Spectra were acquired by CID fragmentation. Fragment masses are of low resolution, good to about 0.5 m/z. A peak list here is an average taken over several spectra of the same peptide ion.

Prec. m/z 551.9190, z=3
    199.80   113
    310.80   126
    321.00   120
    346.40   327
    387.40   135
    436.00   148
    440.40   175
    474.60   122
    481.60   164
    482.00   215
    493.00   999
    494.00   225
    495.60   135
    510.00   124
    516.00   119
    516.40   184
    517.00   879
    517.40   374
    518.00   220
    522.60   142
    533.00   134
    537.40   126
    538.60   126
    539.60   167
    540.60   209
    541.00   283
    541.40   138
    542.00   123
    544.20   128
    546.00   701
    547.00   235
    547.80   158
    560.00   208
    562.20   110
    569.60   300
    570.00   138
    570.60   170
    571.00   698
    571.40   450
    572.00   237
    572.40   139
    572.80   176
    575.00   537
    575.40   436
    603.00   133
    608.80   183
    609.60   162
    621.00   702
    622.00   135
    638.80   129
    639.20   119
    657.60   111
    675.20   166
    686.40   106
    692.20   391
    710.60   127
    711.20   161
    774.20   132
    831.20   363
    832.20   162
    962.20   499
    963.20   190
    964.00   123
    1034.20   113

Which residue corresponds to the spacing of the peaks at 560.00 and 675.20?
The spacing of 115.20 matches aspartate (D), whose residue mass is 115.03.

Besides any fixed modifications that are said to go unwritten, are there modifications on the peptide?
No, nothing to report.

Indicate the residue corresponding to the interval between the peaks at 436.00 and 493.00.
The gap comes to 57.00. The residue that fits is glycine (G), residue mass 57.02.

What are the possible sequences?
* SPFEVDVGMAQGDSSK (prob. 0.99)

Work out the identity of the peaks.
321.00 y3 | 436.00 y4 | 493.00 y5 | 621.00 y6 | 692.20 y7 | 346.40 y7^2+ | 440.40 y9^2+ | 560.00 b5 | 675.20 b6 | 774.20 b7 | 831.20 b8 | 962.20 b9 | 517.00 b10^2+ | 710.60 b14^2+ | 546.00 precursor-18^3+ | 494.00 y5 M+1 | 622.00 y6 M+1 | 832.20 b8 M+1 | 963.20 b9 M+1

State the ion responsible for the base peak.
At m/z 493.00 the ion is y5, which denotes the last 5 residues (GDSSK), charge 1+.

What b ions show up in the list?
b5, b6, b7, b8, b9, b10 and b14.

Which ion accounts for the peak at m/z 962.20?
Peak at m/z 962.20, assigned b9: the first 9 residues (SPFEVDVGM), charge 1+.

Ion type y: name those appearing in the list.
y3, y4, y5, y6, y7 and y9.